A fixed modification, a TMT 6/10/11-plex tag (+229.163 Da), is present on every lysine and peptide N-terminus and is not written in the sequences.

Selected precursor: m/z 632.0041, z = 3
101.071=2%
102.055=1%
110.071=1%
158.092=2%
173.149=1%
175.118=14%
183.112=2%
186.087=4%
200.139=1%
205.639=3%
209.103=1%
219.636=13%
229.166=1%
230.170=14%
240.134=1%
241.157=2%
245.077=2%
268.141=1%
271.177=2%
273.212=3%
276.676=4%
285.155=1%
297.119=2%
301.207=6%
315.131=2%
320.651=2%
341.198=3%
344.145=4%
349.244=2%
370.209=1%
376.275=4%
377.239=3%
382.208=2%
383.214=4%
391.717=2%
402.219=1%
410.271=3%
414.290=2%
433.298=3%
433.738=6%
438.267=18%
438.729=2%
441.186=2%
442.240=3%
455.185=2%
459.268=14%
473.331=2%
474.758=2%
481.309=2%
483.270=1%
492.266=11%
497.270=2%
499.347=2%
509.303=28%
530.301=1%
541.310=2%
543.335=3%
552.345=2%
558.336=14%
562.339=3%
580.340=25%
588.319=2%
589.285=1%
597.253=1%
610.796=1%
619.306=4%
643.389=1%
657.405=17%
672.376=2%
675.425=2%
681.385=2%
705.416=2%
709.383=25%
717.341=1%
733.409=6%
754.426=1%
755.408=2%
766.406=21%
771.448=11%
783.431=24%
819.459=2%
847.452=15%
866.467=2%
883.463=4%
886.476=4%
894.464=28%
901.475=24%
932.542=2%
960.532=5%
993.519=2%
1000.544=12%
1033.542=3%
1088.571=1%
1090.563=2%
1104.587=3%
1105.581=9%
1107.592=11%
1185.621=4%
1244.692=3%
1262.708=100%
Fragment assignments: 101.071 = Imm-Q | 102.055 = Imm-E | 110.071 = Imm-H | 158.092 = y1-NH3 | 175.118 = y1 | 186.087 = int(GQ) | 209.103 = int(HA) | 219.636 = b2++ | 230.170 = cleaved tag | 245.077 = int(ED) | 271.177 = y2-NH3 | 273.212 = a1 | 285.155 = int(GQV) | 297.119 = int(EGQ-H2O) | 301.207 = b1 | 315.131 = int(EGQ) | 344.145 = int(VED) | 370.209 = int(VVGN) | 410.271 = a2 | 438.267 = b2 | 438.729 = b7-H2O++ | 442.240 = y4-NH3 | 459.268 = y4 | 481.309 = a3 | 492.266 = y9-NH3++ | 497.270 = b8++ | 509.303 = b3 | 541.310 = y5-NH3 | 552.345 = a4 | 558.336 = y5 | 580.340 = b4 | 610.796 = b10-NH3++ | 619.306 = b10++ | 657.405 = y6 | 681.385 = a5 | 709.383 = b5 | 754.426 = y7-H2O | 755.408 = y7-NH3 | 766.406 = b6 | 866.467 = a7 | 883.463 = y8-H2O | 894.464 = b7 | 901.475 = y8 | 1000.544 = y9 | 1185.621 = y11
Assignment: AHAAEGQVEDVVGNLR
Probability: 0.99
PTMs: only the fixed ones; Mass error: -0.1 ppm; Bond coverage: 12 of 15; Source protein: Laminin subunit beta-3 (LAMB3, A0A8C0SZC7); Position in protein: 973-988; Taxon: Canis lupus; Order not shown by the fragments: E9-D10, G13-L15

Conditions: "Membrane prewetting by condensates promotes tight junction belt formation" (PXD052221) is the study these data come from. The analysed material came from Canis lupus familiaris. Recorded for this sample: strain: MDCK-II. The digestion used trypsin. Which instrument? Orbitrap Fusion Lumos.